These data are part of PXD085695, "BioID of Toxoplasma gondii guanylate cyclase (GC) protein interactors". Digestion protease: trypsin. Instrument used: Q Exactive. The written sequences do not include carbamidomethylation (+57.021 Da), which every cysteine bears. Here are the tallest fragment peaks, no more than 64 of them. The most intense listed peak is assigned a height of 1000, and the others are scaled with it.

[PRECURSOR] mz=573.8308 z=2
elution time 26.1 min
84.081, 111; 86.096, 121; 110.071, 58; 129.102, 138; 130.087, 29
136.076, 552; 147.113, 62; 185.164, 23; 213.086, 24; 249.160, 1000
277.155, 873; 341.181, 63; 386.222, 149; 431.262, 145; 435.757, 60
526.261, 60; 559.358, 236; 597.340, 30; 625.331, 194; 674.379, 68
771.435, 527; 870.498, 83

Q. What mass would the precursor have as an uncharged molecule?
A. In daltons, 1145.647, from (m/z − 1.00728) × 2.

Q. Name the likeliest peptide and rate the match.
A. YLVPDKGQVK
Reliability: near certain, 99%

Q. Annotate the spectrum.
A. 84.081 (imm. K-NH3) | 86.096 (imm. L/I) | 129.102 (y1-H2O) | 130.087 (y1-NH3) | 136.076 (imm. Y) | 147.113 (y1) | 213.086 (internal PD) | 249.160 (a2) | 277.155 (b2) | 341.181 (internal PDK) | 386.222 (y7^2) | 431.262 (y4) | 435.757 (y8^2) | 526.261 (internal PDKGQ) | 559.358 (y5) | 625.331 (internal PDKGQV) | 674.379 (y6) | 771.435 (y7) | 870.498 (y8)

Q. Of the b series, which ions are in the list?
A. b2.

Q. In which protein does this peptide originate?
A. Acetyl-CoA carboxylase ACC1 (TGVEG_221320, B9QH60), residues 986 to 995 (shared; other genes: 1).